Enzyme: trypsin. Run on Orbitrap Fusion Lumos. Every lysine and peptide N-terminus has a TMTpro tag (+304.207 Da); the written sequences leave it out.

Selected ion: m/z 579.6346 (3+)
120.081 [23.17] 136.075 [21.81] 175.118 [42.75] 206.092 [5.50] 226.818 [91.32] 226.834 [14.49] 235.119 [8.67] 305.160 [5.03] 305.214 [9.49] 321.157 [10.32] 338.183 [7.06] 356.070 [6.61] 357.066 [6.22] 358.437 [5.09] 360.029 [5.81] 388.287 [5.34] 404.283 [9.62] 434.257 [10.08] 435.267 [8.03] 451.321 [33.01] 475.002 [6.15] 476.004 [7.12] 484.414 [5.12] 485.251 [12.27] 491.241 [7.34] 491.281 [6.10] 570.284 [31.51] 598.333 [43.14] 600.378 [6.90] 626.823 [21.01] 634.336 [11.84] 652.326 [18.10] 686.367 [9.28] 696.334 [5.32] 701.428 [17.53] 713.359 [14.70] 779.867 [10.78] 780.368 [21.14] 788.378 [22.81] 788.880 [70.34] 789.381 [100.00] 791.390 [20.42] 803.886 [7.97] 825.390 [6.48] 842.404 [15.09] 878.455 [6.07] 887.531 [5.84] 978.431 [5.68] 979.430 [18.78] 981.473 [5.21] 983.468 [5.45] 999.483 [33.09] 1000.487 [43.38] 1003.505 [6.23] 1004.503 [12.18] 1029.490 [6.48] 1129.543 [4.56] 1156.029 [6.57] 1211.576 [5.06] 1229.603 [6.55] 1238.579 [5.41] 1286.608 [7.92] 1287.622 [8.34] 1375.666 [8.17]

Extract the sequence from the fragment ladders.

The neutral mass calculated from the precursor m/z 579.6346 and charge 3+ is 1735.882 Da.

Take water plus a proton (19.018) as the start and read the y series from the C-terminus:
y1 175.118: +156.100 = R
y2 338.183: +163.065 = Y
y3 485.251: +147.068 = F
y4 598.333: +113.082 = L/I
y5 713.359: +115.026 = D
y6 842.404: +129.045 = E
Remainder from the last y ion to MH+: 894.49 = a gap of unknown composition

Series: b; read from: N-terminus; start: a proton (1.007):
b1 434.257: +433.250 = E with the terminal +304.21
b2 491.281: +57.024 = G

From b 491.281, y 842.404 and the neutral mass: 404.21 = a gap of unknown composition

These steps get as far as EG[404.21]EDLFYR, leaving the gaps open. I and L are not distinguished.

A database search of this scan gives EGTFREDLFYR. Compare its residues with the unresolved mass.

Gap 404.21 -> TFR (404.217)
Whole peptide: calculated 1735.885 Da, measured 1735.882.

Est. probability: 0.99
Explained peaks: 120.081 [immonium F] | 136.075 [immonium Y] | 175.118 [y1] | 305.214 [intact tag] | 321.157 [y2-NH3] | 338.183 [y2] | 434.257 [b1] | 485.251 [y3] | 491.241 [y7-NH3 2+] | 491.281 [b2] | 570.284 [b7 2+] | 598.333 [y4] | 626.823 [b8 2+] | 652.326 [y10 2+] | 696.334 [y5-NH3] | 713.359 [y5] | 825.390 [y6-NH3] | 842.404 [y6] | 878.455 [b5-NH3] | 981.473 [y7-NH3] | 1229.603 [y9-NH3] | 1286.608 [y10-NH3] | 1287.622 [y10-NH3 isotope]